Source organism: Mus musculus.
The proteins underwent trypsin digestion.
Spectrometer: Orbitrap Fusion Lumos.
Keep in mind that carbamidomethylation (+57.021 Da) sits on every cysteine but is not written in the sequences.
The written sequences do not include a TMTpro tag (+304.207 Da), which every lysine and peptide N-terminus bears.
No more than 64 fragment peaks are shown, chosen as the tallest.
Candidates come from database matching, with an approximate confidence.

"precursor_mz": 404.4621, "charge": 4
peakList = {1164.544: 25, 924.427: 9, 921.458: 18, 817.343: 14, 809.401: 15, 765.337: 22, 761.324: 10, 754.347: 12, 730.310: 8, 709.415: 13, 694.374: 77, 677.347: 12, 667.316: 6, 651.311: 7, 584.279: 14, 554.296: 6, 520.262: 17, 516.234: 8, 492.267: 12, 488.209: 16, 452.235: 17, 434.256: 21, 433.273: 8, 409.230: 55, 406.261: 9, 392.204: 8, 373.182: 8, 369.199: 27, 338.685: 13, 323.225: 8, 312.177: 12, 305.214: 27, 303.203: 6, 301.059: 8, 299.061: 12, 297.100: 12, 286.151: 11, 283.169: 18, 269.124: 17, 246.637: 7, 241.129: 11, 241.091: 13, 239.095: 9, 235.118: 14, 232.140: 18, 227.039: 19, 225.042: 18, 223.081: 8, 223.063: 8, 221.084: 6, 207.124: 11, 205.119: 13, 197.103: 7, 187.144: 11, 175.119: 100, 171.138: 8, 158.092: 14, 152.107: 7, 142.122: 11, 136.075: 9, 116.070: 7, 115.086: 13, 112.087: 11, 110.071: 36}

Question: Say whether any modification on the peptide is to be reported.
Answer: No, there is none to report.

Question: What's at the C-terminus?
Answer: That is arginine (R).

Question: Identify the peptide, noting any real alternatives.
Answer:
1) ETRDDERPHR, probability 99%

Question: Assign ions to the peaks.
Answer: [(110.071, "imm. H"), (112.087, "imm. R-NH3"), (158.092, "y1-NH3+"), (175.119, "y1+"), (205.119, "y3++"), (207.124, "internal-PH-CO"), (235.118, "internal-PH"), (283.169, "y4++"), (286.151, "internal-ER"), (305.214, "intact tag"), (312.177, "y2+"), (338.685, "y5-H2O++"), (373.182, "internal-TRD"), (392.204, "y3-NH3+"), (406.261, "a1+"), (409.230, "y3+"), (434.256, "b1+"), (488.209, "internal-TRDD"), (520.262, "internal-ERPH"), (677.347, "y5-NH3+"), (694.374, "y5+"), (809.401, "y6+"), (921.458, "b5+"), (924.427, "y7+"), (1164.544, "y9-NH3+")]

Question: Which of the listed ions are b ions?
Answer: b1 and b5.

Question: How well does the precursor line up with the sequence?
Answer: Expected m/z 404.4621; deviation -0.1 ppm.

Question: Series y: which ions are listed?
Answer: y1, y2, y3, y4, y5, y6 and y7.

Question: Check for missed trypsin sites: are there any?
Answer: 1, on the C-terminal side of R3.